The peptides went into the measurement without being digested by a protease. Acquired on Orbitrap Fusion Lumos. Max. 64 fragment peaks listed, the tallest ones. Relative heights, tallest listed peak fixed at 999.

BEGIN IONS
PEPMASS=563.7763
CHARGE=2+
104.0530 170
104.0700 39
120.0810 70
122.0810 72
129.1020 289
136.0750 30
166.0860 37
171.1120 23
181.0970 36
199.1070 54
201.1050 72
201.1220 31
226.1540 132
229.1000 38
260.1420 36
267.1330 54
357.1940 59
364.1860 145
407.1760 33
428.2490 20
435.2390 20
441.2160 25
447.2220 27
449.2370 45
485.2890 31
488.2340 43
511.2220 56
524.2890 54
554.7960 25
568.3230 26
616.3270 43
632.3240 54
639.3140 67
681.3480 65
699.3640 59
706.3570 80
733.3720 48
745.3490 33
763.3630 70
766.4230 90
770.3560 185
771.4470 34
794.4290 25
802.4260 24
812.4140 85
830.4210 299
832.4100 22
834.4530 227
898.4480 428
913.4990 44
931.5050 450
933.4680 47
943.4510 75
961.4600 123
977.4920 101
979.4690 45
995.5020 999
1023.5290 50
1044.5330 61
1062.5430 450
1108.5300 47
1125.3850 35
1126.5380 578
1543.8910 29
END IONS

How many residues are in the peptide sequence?
9 residues long.

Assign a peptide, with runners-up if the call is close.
{"MPKMKM(+15.99)PTF": "confident"}

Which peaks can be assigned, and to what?
imm. M at 104.05, imm. F at 120.08, y1 at 166.09, internal-PT-CO at 171.11, internal-PT-H2O at 181.10, internal-PT at 199.11, a2 at 201.11, internal-PK at 226.15, b2 at 229.10, internal-KM at 260.14, y2 at 267.13, b3 at 357.19, y3 at 364.19, internal-MKM(+15.99) at 407.18, y7-NH3^2 at 441.22, y4-CH4SO at 447.22, internal-PKMK at 485.29, b4 at 488.23, y4 at 511.22, b5 at 616.33, internal-PKMKM(+15.99) at 632.32, y5 at 639.31, b6-CH4SO at 699.36, y6-CH4SO at 706.36, b6-H2O at 745.35, b6 at 763.36, y6 at 770.36, y7-CH4SO at 834.45, y7 at 898.45, y8-CH4SO at 931.51, a8 at 933.47, b8-H2O at 943.45, b8 at 961.46, y8-H2O at 977.49, y8 at 995.50, parent at 1126.54

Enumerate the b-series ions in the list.
b2, b3, b4, b5, b6 and b8.

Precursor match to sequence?
Theory gives m/z 563.7765; the error is then -0.4 ppm.

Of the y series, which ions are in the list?
y1, y2, y3, y4, y5, y6, y7 and y8.

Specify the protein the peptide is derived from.
Neuroblast differentiation-associated protein AHNAK (AHNAK, Q09666, Homo sapiens), residues 628 to 636.